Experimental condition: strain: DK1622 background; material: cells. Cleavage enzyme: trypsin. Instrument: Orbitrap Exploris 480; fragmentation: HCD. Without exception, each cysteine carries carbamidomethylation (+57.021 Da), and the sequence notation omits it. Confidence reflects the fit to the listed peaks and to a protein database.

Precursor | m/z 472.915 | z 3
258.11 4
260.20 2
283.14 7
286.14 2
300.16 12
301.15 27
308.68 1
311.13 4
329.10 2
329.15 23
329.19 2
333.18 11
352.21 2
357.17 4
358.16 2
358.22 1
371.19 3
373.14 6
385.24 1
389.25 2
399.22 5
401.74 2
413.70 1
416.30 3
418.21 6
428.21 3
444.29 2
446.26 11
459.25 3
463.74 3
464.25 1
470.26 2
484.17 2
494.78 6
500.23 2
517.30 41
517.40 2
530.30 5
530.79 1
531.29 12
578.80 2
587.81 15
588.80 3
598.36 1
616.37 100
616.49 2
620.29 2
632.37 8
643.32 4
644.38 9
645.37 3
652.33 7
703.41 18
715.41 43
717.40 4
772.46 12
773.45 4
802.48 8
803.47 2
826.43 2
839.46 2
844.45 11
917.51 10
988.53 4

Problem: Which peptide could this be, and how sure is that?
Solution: LEDAADVATDKLR
Assignment confidence: 99%

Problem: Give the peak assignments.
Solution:
mz,ion
352.21,y6 2+
358.16,b3
401.74,y7 2+
416.30,y3
459.25,y8 2+
494.78,y9 2+
500.23,b5
530.30,y10 2+
578.80,y11-H2O 2+
587.81,y11 2+
632.37,y5
643.32,y12-H2O 2+
652.33,y12 2+
703.41,y6
802.48,y7
917.51,y8
988.53,y9
Likely interfering peptide: DGGVVALDAK (2+, m/z 472.75): b4 329.15, y3 333.18, b5 428.21, y4 446.26, y5 517.30, y6 616.37, y8 772.46